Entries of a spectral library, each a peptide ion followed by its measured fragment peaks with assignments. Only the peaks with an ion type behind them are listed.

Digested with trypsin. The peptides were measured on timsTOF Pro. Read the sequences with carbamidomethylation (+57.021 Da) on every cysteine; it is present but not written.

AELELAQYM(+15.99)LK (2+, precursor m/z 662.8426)
314.172 10 b3
354.166 8 internal-ELE-18
372.177 7 internal-ELE
407.233 15 y3
443.211 21 b4
510.198 14 internal-AQYM(+15.99)
570.293 16 y4
618.325 8 y10-18^2
634.352 14 y5-64
681.334 25 y5-17
698.354 29 y5
705.394 67 y6-64
769.391 100 y6
818.479 35 y7-64
882.472 94 y7
947.517 41 y8-64
1011.516 77 y8
1060.602 9 y9-64
1124.585 20 y9
How sure: confident, 99%

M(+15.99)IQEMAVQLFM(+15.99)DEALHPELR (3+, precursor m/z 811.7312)
233.133 31 a2
325.187 14 b3-64
389.184 23 b3
412.253 11 internal-AVQL
514.297 94 y4
613.795 13 y10^2
651.357 34 y5
725.023 12 y18^3
819.382 21 b7
835.474 16 y7
1079.543 45 y9
1226.585 17 y10
1373.648 48 y11
1374.663 56 y11+i
1596.776 62 y13-18
1614.793 52 y13
1713.859 100 y14
1784.899 43 y15
1915.948 43 y16
2044.977 30 y17
2155.036 74 y18-18
2173.044 45 y18
How sure: confident, 98%

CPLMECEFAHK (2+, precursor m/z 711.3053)
284.173 6 y2
371.175 35 b3
474.220 5 a4
502.215 10 b4
502.276 5 y4
550.163 2 internal-MECE
582.758 3 y9^2
622.289 4 y10-18^2
631.256 4 b5
631.319 5 y5
702.296 9 precursor-18^2
773.281 4 b6-18
773.341 3 y6-18
791.290 6 b6
791.351 19 y6
902.386 9 y7-18
920.335 7 b7
920.391 28 y7
1033.424 3 y8-18
1051.433 45 y8
1067.399 2 b8
1120.422 5 b9-18
1138.438 6 b9
1164.518 6 y9
1261.569 46 y10
1421.600 100 precursor
How sure: confident, 99%

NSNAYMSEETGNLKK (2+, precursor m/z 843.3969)
275.207 4 y2
370.138 5 b4-17
387.167 17 b4
388.296 4 y3
533.194 11 b5-17
643.378 4 y6-17
660.400 8 y6
742.848 5 y13^2
750.284 6 b7-18
789.452 12 y7
834.402 4 precursor-18^2
918.491 19 y8
988.479 4 y9-17
1005.508 30 y9
1118.542 3 y10-18
1136.564 35 y10
1299.617 5 y11
1300.626 6 y11+i
1685.781 100 precursor
How sure: confident, 99%